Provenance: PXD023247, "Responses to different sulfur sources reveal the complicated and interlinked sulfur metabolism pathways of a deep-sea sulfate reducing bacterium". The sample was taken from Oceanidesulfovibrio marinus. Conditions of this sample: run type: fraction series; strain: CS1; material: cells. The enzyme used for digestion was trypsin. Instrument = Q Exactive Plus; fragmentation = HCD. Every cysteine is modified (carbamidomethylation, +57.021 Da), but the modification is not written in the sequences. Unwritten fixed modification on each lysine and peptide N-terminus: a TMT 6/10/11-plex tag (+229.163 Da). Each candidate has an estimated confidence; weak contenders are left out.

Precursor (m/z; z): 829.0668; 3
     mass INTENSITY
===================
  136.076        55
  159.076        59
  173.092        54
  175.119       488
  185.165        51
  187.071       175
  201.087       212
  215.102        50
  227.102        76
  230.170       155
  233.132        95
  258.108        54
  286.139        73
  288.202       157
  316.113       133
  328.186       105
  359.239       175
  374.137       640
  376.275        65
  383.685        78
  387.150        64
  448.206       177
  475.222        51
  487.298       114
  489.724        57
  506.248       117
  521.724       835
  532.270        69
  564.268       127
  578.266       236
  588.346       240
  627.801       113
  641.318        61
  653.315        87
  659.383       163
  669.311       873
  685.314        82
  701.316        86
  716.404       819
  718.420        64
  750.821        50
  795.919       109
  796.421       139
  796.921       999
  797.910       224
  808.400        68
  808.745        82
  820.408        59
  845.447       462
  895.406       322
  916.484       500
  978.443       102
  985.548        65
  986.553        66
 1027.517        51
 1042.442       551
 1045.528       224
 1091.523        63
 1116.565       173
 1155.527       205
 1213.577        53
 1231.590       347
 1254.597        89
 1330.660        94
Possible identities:
#1 EM(ox)YPEM(ox)IVDAEAEGATQALR - 0.99
PTMs: oxidation on M2 and oxidation on M6 | Molecular formula: C102[13C]4H170N25[15N]O38S2 | Explained intensity: 68% | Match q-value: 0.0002 | Taxon: Oceanidesulfovibrio marinus | Measured neutral mass: 2484.179 Da | Order not fixed by the main ion series: E1-M2, P4-E5
Annotated peaks: 136.08 -> imm Y, 159.08 -> internal-DA-CO, 173.09 -> internal-AT, 175.12 -> y1, 187.07 -> internal-DA, 201.09 -> internal-AE, 215.10 -> internal-VD, 227.10 -> internal-PE, 230.17 -> whole tag, 258.11 -> internal-AEG, 286.14 -> internal-VDA, 288.20 -> y2, 316.11 -> internal-DAE, 328.19 -> internal-IVD, 359.24 -> y3, 374.14 -> internal-PEM(ox), 387.15 -> internal-DAEA, 475.22 -> internal-M(ox)IVD, 487.30 -> y4, 506.25 -> b2, 588.35 -> y5, 641.32 -> a3, 659.38 -> y6, 669.31 -> b3, 701.32 -> internal-PEM(ox)IVD, 716.40 -> y7, 845.45 -> y8, 895.41 -> b5, 916.48 -> y9, 978.44 -> b6-CH4SO, 1027.52 -> y10-H2O, 1042.44 -> b6, 1045.53 -> y10, 1091.52 -> b7-CH4SO, 1116.57 -> y11, 1155.53 -> b7, 1213.58 -> y12-H2O, 1231.59 -> y12, 1254.60 -> b8, 1330.66 -> y13